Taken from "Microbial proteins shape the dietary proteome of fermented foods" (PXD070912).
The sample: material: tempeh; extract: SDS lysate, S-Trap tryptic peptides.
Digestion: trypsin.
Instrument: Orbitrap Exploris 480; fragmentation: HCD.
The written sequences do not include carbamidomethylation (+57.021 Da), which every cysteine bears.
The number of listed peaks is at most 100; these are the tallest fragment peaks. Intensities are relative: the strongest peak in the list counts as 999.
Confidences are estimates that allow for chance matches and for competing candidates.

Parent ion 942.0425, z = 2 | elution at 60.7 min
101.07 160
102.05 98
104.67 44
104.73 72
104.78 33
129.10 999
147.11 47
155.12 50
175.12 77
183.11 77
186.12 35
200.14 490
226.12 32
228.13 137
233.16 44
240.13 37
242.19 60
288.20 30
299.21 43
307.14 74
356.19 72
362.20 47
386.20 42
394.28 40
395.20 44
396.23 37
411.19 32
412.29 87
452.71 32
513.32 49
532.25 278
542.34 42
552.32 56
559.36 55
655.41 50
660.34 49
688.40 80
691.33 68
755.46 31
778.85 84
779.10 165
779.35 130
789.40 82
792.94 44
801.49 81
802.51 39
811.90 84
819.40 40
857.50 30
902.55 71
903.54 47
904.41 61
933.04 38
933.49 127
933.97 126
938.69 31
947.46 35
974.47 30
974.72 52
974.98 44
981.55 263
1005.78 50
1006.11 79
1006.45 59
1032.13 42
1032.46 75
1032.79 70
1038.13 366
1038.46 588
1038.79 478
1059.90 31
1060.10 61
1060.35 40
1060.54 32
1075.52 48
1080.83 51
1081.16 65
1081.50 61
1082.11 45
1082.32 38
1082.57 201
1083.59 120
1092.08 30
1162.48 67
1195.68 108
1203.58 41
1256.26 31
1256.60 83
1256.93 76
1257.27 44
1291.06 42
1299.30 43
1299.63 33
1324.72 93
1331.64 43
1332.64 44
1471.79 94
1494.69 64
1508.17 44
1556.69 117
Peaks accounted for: [(175.12, "y1 +R"), (288.20, "y2 +L"), (513.32, "y4 +PQ"), (755.46, "y6 +KN"), (981.55, "y8 +PE"), (1195.68, "y10 +IT"), (1324.72, "y11 +E"), (1471.79, "y12 +F"), (792.94, "y13++ +L"), (299.21, "b3 +LGK"), (412.29, "b4 +L"), (559.36, "b5 +F"), (688.40, "b6 +E"), (801.49, "b7 +I"), (394.28, "b4-H2O"), (542.34, "b5-NH3"), (933.04, "prec-H2O++"), (101.07, "immonium Q"), (102.05, "immonium E")]
Best candidate: LGKLFEITPEKNPQLR 0.90
Mods: none
Formula: C86H143N23O24
Theoretical neutral mass: 1882.0676 Da
Matched intensity: 16%
Bond coverage: 10 of 15
Precursor neutral mass: 1882.070 Da